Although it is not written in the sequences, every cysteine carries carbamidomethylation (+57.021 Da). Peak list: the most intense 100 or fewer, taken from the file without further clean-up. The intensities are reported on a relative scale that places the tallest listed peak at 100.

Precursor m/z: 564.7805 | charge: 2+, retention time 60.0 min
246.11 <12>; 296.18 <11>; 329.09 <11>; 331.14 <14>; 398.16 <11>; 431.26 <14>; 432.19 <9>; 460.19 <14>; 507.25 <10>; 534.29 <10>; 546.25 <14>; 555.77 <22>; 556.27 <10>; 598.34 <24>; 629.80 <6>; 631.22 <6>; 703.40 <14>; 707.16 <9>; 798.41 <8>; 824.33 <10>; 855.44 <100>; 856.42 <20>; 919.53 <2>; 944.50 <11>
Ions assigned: 598.34 is y4, 798.41 is y6 +EA, 855.44 is y7 +G, 331.14 is b3 +CLG, 460.19 is b4 +E, 555.77 is precursor-H2O++, 556.27 is precursor-H2O++ isotope
Proposed sequence: CLGEAYFLR
ID confidence: 99%
Not ruled out: nothing close
PTMs: only the fixed ones | Chemical formula: C51H77N13O14S | Intensity explained: 52% | Backbone bonds with an ion: 4 of 8 | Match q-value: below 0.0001 | Taxon: Flavobacterium johnsoniae | Observed mass: 1127.546 Da | Order not shown by the fragments: C1-L2, Y6-R9

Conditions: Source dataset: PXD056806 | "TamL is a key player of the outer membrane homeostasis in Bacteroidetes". Source species: Flavobacterium johnsoniae. Experimental condition: medium: CYE medium. Protein digestion was performed with trypsin. Acquisition instrument: timsTOF Pro.